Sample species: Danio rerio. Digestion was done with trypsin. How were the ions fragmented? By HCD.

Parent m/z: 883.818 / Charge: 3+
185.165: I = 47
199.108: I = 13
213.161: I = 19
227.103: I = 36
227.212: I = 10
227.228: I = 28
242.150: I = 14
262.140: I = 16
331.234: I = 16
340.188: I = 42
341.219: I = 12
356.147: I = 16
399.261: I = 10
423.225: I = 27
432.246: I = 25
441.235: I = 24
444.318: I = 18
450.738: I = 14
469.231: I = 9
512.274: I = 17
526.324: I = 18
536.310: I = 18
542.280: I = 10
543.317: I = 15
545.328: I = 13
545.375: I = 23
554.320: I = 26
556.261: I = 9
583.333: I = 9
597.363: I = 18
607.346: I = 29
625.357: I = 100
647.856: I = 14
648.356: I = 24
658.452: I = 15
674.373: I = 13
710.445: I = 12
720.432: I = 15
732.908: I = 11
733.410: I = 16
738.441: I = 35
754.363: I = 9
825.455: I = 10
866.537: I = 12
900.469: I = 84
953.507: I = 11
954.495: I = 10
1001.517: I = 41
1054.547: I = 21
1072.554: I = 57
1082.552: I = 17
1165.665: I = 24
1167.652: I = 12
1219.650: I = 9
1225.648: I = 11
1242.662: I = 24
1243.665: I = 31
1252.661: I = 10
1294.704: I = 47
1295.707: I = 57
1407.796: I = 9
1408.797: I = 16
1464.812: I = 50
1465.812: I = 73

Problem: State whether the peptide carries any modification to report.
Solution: No, none to report.

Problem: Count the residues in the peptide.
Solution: A total of 24 residues.

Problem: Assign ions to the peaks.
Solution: 262.140: y2 +DK; 432.246: y4 +GI; 545.328: y5 +L; 674.373: y6 +E; 900.469: y8 +PE; 450.738: y8++; 1001.517: y9 +T; 1072.554: y10 +A; 1242.662: y12 +GI; 213.161: b2 +VI; 341.219: b3 +Q; 1165.665: b10; 583.333: b10++; 1294.704: b11 +E; 647.856: b11++; 1407.796: b12 +L; 1464.812: b13 +G; 732.908: b13++; 1054.547: y10-H2O; 1243.665: b23-NH3++; 185.165: a2; 242.150: internal GIA; 356.147: internal PEE; 469.231: internal PEEL; 556.261: internal PTLDE; 733.410: b13++ isotope; 1295.707: b11 isotope; 1408.797: b12 isotope; 1465.812: b13 isotope

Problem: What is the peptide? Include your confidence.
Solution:
- VIQELRPTLDELGIATPEELGIDK (confidence 0.99)

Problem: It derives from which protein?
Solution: Cytochrome c oxidase subunit 5A, mitochondrial (cox5aa, Q4VBU7), residues 117 to 140.